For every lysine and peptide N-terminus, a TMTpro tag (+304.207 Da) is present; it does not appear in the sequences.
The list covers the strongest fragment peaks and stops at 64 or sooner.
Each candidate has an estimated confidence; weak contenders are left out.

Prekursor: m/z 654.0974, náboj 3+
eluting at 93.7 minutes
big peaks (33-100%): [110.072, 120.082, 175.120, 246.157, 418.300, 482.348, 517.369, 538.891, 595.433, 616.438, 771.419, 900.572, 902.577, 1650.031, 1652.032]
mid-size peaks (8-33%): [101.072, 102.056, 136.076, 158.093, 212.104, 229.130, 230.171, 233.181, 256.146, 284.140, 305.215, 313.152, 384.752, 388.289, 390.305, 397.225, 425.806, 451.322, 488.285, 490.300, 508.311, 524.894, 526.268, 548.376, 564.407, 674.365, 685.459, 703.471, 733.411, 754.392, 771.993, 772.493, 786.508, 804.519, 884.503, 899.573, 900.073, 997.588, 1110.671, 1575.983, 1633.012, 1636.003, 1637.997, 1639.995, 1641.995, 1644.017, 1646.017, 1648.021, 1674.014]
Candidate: LKLLLPWLEAR
Confidence in the match: near certain, 99%
Mods: only the fixed ones | Formula: C82[13C]14H160N18[15N]4O20 | Monoisotopic mass: 1959.2530 Da | Cleavages seen: 9 of 10 | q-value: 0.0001 | Order taken from the database: L8-E9
Fragment ions: {"immonium E": 102.056, "y1-NH3": 158.093, "y1": 175.120, "y2-NH3": 229.130, "y2": 246.157, "intact tag": 305.215, "a1": 390.305, "internal-LPW": 397.225, "b1": 418.300, "b2++": 425.806, "b3++": 482.348, "y4": 488.285, "internal-PWLE": 526.268, "b4++": 538.891, "b5++": 595.433, "y5": 674.365, "y6-NH3": 754.392, "y6": 771.419, "y10++": 771.993, "y10++ 13C": 772.493, "y7": 884.503, "y8": 997.588, "y9": 1110.671}

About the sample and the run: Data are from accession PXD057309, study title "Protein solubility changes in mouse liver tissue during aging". The sample analysed here came from Mus musculus. The study examines how protein solubility changes in mouse liver with age, profiling soluble and insoluble (insolubilome) protein fractions. Liver tissue fractions from mice of different ages were TMT 18-plex labelled, pooled and fractionated, so each run holds all conditions. Conditions of this sample: run type: fraction series; material: liver; fraction: 48. Protein digestion was performed with trypsin. Fragment spectra were generated by HCD and measured on Orbitrap Exploris 480.